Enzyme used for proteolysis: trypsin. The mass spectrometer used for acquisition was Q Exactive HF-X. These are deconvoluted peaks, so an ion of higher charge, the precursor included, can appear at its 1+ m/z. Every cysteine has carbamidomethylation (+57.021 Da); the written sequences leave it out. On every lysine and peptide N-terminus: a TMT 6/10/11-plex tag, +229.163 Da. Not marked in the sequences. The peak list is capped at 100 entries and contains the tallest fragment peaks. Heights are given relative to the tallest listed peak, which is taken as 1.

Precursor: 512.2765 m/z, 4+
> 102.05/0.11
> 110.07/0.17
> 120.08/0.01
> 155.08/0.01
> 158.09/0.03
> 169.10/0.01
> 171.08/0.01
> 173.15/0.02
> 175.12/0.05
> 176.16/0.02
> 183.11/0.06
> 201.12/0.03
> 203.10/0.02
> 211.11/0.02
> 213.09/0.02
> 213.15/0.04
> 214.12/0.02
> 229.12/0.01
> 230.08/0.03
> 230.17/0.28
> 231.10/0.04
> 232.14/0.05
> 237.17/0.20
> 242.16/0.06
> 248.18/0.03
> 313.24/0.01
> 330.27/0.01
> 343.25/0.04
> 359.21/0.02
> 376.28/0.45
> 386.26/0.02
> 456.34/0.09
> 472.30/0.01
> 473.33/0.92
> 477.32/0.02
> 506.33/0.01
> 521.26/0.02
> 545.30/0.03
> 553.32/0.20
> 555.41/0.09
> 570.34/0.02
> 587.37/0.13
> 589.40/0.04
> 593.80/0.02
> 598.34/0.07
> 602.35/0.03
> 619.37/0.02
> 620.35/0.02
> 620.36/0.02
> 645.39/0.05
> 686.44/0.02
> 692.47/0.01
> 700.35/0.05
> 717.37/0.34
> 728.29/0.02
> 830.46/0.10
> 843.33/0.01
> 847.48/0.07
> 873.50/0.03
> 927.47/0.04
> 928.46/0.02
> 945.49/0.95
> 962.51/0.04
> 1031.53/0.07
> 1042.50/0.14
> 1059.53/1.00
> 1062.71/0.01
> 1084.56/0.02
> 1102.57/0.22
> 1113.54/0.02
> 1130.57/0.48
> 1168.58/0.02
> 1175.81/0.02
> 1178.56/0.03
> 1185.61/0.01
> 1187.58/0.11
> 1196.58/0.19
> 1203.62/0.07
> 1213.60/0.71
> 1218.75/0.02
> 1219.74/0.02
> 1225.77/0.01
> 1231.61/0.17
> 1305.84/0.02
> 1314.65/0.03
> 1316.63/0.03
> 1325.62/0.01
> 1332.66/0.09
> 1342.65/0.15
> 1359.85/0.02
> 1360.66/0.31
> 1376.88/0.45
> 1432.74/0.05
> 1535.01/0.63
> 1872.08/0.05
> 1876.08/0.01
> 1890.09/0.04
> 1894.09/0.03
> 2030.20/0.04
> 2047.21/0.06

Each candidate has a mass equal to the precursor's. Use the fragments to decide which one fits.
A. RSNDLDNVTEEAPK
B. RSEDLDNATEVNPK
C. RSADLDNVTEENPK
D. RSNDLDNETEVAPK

Option B.

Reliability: 99%
Explained peaks: b_7 1059.53 | b_6 945.49 | y_2 473.33 | b_9-H2O 1213.60 | b_8 1130.57 | y_1 376.28 | b_4 717.37 | b_10 1360.66 | tag ion 230.17 | a_8 1102.57 | y_2++ 237.17 | b_9 1231.61 | b_10-H2O 1342.65 | b_7-NH3 1042.50 | y_3 587.37 | imm. E 102.05 | b_5 830.46 | a_10 1332.66 | a_9 1203.62 | a_7 1031.53 | b_4-NH3 700.35 | int TE 231.10 | b_6-H2O 927.47 | b_3 602.35 | int DL-CO 201.12 | int DN 230.08 | int VN 214.12 | b_6-NH3 928.46 | int TE-H2O 213.09 | b_7-H2O++ 521.26 | b_8-NH3 1113.54 | y_3-NH3 570.34 | int TE-CO 203.10 | y_4 686.44 | int DL 229.12